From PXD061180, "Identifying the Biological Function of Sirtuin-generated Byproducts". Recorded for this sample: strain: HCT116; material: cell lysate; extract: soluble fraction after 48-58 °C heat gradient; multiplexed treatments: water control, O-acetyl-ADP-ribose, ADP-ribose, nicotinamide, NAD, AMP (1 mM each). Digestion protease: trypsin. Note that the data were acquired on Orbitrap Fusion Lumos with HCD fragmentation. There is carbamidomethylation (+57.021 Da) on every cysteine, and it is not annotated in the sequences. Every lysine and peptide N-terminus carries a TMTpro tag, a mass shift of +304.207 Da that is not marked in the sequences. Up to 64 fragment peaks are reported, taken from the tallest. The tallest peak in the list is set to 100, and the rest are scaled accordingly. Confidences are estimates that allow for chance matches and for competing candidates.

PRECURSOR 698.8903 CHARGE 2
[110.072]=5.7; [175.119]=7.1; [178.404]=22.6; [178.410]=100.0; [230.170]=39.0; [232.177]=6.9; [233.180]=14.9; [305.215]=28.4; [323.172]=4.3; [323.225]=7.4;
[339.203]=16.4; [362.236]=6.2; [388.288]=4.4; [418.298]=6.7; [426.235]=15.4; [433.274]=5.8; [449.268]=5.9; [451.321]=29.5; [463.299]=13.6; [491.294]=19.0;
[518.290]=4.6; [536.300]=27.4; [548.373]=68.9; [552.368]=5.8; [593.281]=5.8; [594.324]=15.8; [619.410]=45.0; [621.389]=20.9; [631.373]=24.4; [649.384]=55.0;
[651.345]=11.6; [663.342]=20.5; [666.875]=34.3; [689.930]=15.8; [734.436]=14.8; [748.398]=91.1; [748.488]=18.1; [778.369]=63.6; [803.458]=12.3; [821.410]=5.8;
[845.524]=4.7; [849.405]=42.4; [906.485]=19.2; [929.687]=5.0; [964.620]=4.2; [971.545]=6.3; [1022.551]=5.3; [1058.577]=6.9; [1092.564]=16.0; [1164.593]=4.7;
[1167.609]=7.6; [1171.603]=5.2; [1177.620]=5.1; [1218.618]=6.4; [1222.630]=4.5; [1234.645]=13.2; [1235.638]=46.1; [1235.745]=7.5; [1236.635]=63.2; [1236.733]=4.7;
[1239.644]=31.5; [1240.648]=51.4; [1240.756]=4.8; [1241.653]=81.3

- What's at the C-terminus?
  It is lysine (K).

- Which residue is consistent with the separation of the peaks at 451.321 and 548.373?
  The match is proline (P): gap 97.052, residue mass 97.053.

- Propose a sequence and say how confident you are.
  WGDDAPK
Reliability: 98%

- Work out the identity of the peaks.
  - 548.37: y2
- 778.37: b4
- 619.41: y3
- 849.41: b5
- 451.32: y1
- 305.22: intact tag
- 663.34: b3
- 906.49: y6
- 491.29: b1
- 734.44: y4
- 463.30: a1
- 821.41: a5

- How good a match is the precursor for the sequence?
  m/z calculated: 698.8895. Resulting error: +1.2 ppm.